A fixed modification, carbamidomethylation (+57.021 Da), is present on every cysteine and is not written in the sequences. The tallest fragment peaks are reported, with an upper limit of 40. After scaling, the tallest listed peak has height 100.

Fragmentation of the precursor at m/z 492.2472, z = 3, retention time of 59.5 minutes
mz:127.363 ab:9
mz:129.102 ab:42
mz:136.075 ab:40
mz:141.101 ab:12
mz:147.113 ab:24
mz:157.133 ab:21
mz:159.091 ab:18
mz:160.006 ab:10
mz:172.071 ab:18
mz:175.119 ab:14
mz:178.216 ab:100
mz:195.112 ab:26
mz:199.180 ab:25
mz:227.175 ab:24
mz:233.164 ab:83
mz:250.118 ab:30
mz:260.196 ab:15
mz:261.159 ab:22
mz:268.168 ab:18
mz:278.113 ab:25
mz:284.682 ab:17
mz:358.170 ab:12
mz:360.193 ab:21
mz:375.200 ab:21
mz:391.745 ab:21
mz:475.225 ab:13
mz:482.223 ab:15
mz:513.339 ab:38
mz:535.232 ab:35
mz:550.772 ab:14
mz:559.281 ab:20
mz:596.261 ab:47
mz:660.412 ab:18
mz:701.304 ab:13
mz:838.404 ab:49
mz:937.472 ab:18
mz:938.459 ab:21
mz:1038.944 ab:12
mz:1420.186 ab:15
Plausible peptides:
1. FINYVK[+114.0429]NCFR (0.99)
Calculated mass: 1473.7187 Da
Precursor error: +0.7 ppm
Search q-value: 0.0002
From protein: Nucleophosmin (NPM1, P06748)
Location: 268-277
Order not shown by the fragments: F1-I2, C8-F9
Fragment ions: 136.08 Y immonium, 175.12 y1, 233.16 a2, 261.16 b2, 358.17 b3-NH3, 375.20 b3, 482.22 y3, 550.77 y7++, 596.26 y4, 838.40 y5, 937.47 y6

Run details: The sample was sourced from Homo sapiens. Sample details: strain: HEK293T; material: cells; genotype: mysterin ATPase mutant (K2426A/K2775A) overexpression; extract: K-ε-GG ubiquitin remnant peptide enrichment. Cleavage enzyme: trypsin. The measurements used Orbitrap Fusion Lumos as the mass spectrometer and HCD for fragmentation.